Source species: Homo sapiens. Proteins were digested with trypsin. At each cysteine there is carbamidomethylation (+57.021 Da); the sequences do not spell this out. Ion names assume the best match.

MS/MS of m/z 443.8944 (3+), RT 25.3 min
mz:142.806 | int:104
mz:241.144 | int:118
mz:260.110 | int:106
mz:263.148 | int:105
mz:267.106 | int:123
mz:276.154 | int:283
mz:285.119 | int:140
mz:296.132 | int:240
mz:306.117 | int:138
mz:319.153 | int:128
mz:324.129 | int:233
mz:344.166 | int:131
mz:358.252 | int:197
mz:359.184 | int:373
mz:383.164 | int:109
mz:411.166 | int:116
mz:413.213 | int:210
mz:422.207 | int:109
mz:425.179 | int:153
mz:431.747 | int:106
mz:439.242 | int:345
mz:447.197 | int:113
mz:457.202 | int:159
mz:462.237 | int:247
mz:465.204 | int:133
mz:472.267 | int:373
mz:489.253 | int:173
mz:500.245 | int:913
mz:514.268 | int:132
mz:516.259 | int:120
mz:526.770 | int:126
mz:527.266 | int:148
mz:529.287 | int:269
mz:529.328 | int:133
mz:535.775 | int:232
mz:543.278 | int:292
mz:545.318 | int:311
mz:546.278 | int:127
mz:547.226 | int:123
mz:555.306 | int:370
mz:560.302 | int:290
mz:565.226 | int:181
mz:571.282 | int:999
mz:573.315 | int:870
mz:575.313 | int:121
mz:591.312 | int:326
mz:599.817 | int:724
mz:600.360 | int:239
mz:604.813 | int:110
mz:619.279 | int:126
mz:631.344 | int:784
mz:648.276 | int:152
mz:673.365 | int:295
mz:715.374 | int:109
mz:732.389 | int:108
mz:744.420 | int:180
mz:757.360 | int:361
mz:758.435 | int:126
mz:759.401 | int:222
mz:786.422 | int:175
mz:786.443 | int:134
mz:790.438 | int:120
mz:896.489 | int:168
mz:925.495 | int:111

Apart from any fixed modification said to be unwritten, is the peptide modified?
No modification to report.

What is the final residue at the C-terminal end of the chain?
K = lysine.

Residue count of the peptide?
It contains 11 residues.

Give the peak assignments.
y2+ +EK at 276.154, y3+ +H at 413.213, y4+ +S at 500.245, y5+ +A at 571.282, y6+ +W at 757.360, y10++ at 599.817, b3+ +MAR at 359.184, b4+ +L at 472.267, b5+ +T at 573.315, b6+ +W at 759.401, b5-H2O+ at 555.306, a5+ at 545.318, ASH internal at 296.132, ASHE internal at 425.179

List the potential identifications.
MARLTWASHEK 0.99

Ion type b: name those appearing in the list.
b3, b4, b5 and b6.

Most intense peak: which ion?
The peak at m/z 571.282 is the ion y5+, which here means the last 5 residues (ASHEK), charge 1+.

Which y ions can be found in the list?
y2, y3, y4, y5, y6 and y10.